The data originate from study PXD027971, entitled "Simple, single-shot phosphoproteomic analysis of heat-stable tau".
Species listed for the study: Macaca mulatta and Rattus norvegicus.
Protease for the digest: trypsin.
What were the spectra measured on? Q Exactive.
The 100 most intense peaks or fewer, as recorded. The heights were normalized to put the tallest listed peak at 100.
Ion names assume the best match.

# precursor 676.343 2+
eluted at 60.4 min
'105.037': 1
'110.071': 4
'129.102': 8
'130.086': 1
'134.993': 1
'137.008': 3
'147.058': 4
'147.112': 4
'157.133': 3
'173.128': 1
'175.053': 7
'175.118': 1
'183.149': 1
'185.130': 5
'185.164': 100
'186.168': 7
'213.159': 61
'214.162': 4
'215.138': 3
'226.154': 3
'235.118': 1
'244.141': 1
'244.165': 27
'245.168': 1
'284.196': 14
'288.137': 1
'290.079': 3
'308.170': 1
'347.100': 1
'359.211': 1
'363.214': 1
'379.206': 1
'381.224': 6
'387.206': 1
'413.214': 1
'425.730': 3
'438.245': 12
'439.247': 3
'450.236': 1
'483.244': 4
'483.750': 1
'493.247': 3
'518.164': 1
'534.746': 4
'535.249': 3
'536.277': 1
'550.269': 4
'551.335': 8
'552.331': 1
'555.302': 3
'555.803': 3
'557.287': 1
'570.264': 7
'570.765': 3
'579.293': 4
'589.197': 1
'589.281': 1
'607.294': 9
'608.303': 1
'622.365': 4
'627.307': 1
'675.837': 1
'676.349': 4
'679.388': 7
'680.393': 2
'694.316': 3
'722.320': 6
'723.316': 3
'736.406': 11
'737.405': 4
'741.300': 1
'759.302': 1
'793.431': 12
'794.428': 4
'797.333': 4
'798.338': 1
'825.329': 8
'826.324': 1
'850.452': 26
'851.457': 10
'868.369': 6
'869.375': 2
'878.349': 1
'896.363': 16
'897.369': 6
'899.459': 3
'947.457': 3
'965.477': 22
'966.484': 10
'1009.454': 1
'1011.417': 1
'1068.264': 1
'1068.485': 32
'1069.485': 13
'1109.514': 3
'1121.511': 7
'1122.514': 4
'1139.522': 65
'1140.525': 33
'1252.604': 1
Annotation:
y1: 147.112
y2: 244.165
y3: 381.224
y4: 438.245
y6: 622.365
y7: 679.388
y8: 736.406
y9: 793.431
y10: 850.452
y10^2: 425.730
y11: 965.477
y11^2: 483.244
y12: 1068.485
y12^2: 534.746
y13: 1139.522
y13^2: 570.264
y14: 1252.604
b2: 213.159
b3: 284.196
b4: 387.206
y1-H2O: 129.102
y1-NH3: 130.086
y2-H2O: 226.154
y3-H2O: 363.214
y13-H2O: 1121.511
a2: 185.164
a4: 359.211
internal AC-CO: 147.058
internal IA-CO: 157.133
internal AC: 175.053
internal IA: 185.130
internal HP: 235.118
internal IAC: 288.137
internal ACD: 290.079
internal LGH: 308.170
internal ACDG: 347.100
internal ALGH: 379.206
immonium H: 110.071
a2+i: 186.168
b2+i: 214.162
y2+i: 245.168
y4+i: 439.247
y11^2+i: 483.750
y12^2+i: 535.249
y13^2+i: 570.765
y7+i: 680.393
y8+i: 737.405
y9+i: 794.428
y10+i: 851.457
y11+i: 966.484
y12+i: 1069.485
y13-H2O+i: 1122.514
y13+i: 1140.525
Shortlist:
1. VIACDGGGGALGHPK (prob. 99%)
Intensity explained: 81% | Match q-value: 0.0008 | Residues the ladder does not order: A10-L11